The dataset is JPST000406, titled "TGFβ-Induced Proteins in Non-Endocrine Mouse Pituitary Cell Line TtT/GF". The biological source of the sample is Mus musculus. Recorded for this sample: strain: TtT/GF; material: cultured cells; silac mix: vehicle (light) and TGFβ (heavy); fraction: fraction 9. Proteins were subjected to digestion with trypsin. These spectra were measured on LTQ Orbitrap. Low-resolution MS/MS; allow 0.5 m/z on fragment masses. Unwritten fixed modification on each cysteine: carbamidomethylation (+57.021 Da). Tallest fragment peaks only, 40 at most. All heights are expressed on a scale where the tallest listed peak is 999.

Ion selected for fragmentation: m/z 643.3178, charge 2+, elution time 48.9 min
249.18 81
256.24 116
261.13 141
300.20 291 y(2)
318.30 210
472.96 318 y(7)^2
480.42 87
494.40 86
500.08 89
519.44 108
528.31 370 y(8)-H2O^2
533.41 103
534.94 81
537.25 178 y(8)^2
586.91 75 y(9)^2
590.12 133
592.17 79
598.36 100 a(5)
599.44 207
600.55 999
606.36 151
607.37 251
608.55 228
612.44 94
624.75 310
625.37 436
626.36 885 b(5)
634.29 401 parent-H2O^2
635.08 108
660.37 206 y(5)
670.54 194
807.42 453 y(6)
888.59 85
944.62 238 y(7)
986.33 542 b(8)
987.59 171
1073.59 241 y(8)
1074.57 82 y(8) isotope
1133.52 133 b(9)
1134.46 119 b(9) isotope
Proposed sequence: LVEHFCAEFK(+6) (firm)
Modified residues: a heavy SILAC label on K10 | Elemental formula: C53[13C]6H86N14O16S | Precursor mass error: -4.5 ppm | Matched intensity: 50% | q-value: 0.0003 | Protein match: Heat shock protein 105 kDa (Hsph1, Q61699) | Organism: Mus musculus